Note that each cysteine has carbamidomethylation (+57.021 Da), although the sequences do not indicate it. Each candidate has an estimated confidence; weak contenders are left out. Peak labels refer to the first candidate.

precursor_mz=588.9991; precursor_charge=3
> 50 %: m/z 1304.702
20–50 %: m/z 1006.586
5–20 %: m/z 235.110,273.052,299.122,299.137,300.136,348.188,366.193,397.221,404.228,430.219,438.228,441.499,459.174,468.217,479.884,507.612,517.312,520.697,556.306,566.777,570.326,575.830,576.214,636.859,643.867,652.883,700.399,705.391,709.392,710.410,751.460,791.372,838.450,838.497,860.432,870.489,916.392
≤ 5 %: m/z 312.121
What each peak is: 235.110 [b2+], 299.137 [int. PGGS], 348.188 [b3+], 575.830 [y12++], 643.867 [y14-H2O++], 700.399 [y15-H2O++], 709.392 [y15++], 751.460 [y7+], 838.450 [b9-H2O+], 838.497 [y8+], 1006.586 [y10+], 1304.702 [y14+]
Candidates, best first: {"SFILPGGSPASAALHLAR": "90%"}
Modifications: none; Molecular formula: C80H129N23O22; Monoisotopic mass: 1763.9683 Da; Error: +4.1 ppm; Cleavages seen: 7 of 17; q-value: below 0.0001; Protein: Corrinoid adenosyltransferase (BruAb1_1951, Q57AS9); Residues: 119-136; Organism: Brucella abortus; Measured neutral mass: 1763.975 Da; Stretches of unproven order: S1-F2, P5-G6, G7-S8, P9-A10, A12-R18

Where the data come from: Sample organism: Brucella abortus. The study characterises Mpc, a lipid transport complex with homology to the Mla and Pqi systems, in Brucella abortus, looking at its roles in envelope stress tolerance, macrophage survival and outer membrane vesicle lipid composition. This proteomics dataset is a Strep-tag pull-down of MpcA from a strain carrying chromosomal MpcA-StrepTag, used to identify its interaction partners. Digested with trypsin. Acquired on timsTOF Pro.